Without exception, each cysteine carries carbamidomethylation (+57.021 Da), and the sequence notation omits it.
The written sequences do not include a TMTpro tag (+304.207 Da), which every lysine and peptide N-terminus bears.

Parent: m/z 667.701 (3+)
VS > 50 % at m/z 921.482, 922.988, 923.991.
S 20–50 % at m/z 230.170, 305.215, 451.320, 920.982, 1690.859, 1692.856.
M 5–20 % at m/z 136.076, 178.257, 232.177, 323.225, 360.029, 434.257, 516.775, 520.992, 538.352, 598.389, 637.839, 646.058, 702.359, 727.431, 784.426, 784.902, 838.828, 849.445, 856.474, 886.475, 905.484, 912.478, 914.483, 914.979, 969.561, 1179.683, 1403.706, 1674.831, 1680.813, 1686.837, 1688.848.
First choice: EGQRQELEEFK [almost certain, 99%]
Molecular formula: C75[13C]14H143N19[15N]4O28
Theoretical neutral mass: 2000.0824 Da
Matched intensity: 25%
Bonds covered: 6 of 10
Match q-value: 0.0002
From protein: Protein PET100 homolog, mitochondrial (Pet100, P0DJE0)
Species: Mus musculus
Precursor neutral mass: 2000.081 Da
Peak annotations: cleaved tag (305.215), b1 (434.257), y1 (451.320), b6(2+) (516.775), y2 (598.389), b8(2+) (637.839), b9(2+) (702.359), y3 (727.431), y10(2+) (784.426), y4 (856.474), b5-NH3 (886.475), y5 (969.561), b9 (1403.706)

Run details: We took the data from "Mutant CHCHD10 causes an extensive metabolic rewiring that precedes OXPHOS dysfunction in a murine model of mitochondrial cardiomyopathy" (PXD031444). Taxonomy: Mus musculus. Experimental condition: material: heart. Digestion: trypsin. The measurements used Orbitrap Fusion Lumos as the mass spectrometer and HCD for fragmentation.